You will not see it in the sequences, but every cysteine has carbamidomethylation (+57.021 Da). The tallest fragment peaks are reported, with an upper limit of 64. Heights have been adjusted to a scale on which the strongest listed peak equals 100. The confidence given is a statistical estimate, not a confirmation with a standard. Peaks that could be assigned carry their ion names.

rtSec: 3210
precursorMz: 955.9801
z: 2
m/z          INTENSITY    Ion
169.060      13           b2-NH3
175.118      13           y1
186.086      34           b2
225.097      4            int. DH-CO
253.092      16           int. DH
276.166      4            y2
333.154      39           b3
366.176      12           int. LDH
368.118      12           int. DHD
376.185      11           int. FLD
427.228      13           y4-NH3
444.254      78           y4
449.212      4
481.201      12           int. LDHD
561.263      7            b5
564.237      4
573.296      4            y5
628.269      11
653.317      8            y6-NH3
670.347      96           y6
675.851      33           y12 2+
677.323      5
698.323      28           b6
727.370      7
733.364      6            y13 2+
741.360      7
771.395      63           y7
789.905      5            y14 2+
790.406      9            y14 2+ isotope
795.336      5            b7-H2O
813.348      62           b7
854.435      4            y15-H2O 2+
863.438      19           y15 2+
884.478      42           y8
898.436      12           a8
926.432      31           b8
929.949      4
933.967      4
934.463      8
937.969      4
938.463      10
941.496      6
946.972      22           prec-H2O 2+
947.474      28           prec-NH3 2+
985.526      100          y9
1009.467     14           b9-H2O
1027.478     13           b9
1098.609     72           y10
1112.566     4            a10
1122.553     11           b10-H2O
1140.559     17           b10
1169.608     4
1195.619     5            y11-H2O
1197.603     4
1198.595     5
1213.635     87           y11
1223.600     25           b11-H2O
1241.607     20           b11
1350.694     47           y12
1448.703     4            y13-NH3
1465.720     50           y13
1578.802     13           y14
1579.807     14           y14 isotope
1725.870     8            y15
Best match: GQFLDHDITLTPEPATR (99%)
Elemental formula: C84H131N23O28
Calculated mass: 1909.9534 Da
Error: -4.1 ppm
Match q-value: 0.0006
From protein: Myeloperoxidase (Mpo, P11247)
Species: Mus musculus
Neutral mass: 1909.946 Da
Cleavage: one end was not made by the enzyme
Residues the ladder does not order: G1-Q2, P14-A15

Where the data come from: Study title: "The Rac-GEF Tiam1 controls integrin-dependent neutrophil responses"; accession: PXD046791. Organism: Mus musculus. The study asks how the Rac-GEF Tiam1 controls neutrophil adhesion, migration and effector responses. Proteins binding nucleotide-free GST-Rac1-G15A were pulled down from fMLP-stimulated wild type and Tiam1 knockout mouse neutrophils and identified by mass spectrometry. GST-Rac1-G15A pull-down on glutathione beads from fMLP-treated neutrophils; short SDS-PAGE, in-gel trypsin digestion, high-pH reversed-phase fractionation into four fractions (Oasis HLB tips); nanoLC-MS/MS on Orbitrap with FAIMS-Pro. Protein digestion was performed with trypsin. Instrument: Orbitrap Fusion Lumos; fragmentation: HCD.